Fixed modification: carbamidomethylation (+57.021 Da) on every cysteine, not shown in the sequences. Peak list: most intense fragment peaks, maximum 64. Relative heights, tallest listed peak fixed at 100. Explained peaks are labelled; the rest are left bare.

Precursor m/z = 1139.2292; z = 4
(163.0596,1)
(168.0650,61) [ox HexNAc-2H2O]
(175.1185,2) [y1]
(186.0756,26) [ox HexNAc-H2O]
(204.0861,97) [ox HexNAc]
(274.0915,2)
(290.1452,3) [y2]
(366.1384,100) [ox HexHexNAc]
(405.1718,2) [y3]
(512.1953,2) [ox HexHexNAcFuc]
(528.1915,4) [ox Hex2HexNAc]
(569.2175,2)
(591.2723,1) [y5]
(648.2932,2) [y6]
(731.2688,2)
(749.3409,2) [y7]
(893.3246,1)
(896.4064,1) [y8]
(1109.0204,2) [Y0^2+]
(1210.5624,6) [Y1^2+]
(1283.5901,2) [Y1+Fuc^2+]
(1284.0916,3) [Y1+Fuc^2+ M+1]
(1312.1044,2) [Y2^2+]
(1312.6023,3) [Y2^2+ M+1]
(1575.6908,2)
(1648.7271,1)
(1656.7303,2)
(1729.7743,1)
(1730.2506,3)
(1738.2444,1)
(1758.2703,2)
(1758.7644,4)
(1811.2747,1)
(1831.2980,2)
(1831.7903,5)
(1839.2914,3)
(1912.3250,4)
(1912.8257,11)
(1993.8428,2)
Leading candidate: SLGSGGSVSQLFSN[Glycan:HexNAc6Hex6Fuc1]FTGSVDDR, 0.90
Modifications: an N-glycan of composition HexNAc6Hex6Fuc1 on N14; Molecular formula: C183H293N33O100; Precursor mass error: +0.4 ppm; Backbone bonds with an ion: 7 of 21

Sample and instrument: Digest: trypsin. The experiment used HCD for fragmentation.